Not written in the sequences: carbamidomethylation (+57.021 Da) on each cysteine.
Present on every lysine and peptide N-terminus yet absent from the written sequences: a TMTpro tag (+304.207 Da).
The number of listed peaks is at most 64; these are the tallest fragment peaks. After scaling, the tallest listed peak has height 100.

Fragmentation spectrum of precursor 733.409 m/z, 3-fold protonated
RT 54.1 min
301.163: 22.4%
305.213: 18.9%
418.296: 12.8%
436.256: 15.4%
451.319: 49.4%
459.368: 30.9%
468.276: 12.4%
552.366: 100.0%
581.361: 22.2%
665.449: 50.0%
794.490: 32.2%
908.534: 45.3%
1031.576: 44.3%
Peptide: YLHEALMQNEITK
Confidence: secure
Share of listed intensity explained: 82%
Bond coverage: 8 of 12
Protein's organism: Homo sapiens
Observed mass: 2197.205 Da
Assigned peaks:
305.213  cleaved tag
451.319  y_1
468.276  b_1
552.366  y_2
581.361  b_2
665.449  y_3
794.490  y_4
908.534  y_5
1031.576  b_6

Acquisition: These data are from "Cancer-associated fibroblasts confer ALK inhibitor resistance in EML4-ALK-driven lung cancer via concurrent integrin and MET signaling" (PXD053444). Sample species: Homo sapiens. Conditions of this sample: run type: fraction series; extract: whole proteome (no phospho-enrichment); tmt channels: vehicle (DMSO) or ALK inhibitor (AL1), monoculture or coculture with fibroblasts, 4 replicates each; fraction: 18. Digestion protease: trypsin. These spectra were measured on Q Exactive.